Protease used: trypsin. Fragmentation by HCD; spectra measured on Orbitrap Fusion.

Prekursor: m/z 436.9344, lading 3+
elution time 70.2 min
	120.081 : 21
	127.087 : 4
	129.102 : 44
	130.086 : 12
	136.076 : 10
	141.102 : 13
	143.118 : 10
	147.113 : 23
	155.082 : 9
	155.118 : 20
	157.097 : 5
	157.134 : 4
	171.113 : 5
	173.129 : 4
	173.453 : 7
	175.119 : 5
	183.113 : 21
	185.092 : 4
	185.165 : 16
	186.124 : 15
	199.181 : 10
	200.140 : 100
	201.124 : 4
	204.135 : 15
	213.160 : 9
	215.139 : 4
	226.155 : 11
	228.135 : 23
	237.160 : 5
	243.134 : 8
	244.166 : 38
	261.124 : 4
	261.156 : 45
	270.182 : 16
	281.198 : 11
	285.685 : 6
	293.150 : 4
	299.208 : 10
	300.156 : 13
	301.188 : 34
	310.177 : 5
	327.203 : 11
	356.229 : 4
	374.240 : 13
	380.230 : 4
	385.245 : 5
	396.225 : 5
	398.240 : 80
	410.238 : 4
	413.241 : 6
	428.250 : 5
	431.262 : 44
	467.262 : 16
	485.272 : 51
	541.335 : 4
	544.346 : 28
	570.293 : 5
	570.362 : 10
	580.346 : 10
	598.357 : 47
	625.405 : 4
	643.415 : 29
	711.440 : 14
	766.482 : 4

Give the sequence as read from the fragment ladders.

The precursor, m/z 436.9344 with charge state 3+, has neutral mass 1307.781 Da.

y ions read from the C-terminal end; the starting point is water plus a proton (19.018):
y1 147.113: +128.095 = K
y2 244.166: +97.053 = P
y3 301.188: +57.022 = G
y4 398.240: +97.052 = P
How far from the last y ion to MH+? 910.55 = a gap that this step does not resolve

b series read N-terminus first; origin at a proton (1.007):
b2 186.124: +185.117 = a gap that may be G + K (this step gives no order)
b3 299.208: +113.084 = L/I
b4 428.250: +129.042 = E
b5 485.272: +57.022 = G
b6 598.357: +113.085 = L/I
b7 711.440: +113.083 = L/I

The complement of y 398.240 lies 200.12 from b 711.440: a gap that may be L/I + S, or T + V (this step gives no order)

Putting the steps together: [185.117 Da]LEGLL[200.12 Da]PGPK. This is not a full sequence. Any L could be I.

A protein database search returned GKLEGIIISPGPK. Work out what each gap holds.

The gap of 185.117 is GK, calculated 185.116.
The gap of 200.12 is IS, calculated 200.116.
Its calculated mass is 1307.781 Da, and the precursor gives 1307.781.

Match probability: 99%
Identified fragments: 147.113 (y1); 244.166 (y2); 301.188 (y3); 398.240 (y4); 186.124 (b2); 299.208 (b3); 428.250 (b4); 485.272 (b5); 598.357 (b6); 711.440 (b7); 129.102 (y1-H2O); 130.086 (y1-NH3); 226.155 (y2-H2O); 380.230 (y4-H2O); 281.198 (b3-H2O); 141.102 (b3-H2O^2+); 410.238 (b4-H2O); 467.262 (b5-H2O); 580.346 (b6-H2O); 570.362 (a6); 431.262 (parent-NH3^3+); 127.087 (internal PG-CO); 143.118 (internal GI-CO); 155.082 (internal PG); 157.097 (internal SP-CO); 171.113 (internal GI); 173.129 (internal IS-CO); 183.113 (internal IS-H2O); 185.092 (internal SP); 201.124 (internal IS); 215.139 (internal LE-CO); 243.134 (internal LE); 300.156 (internal LEG); 413.241 (internal LEGI)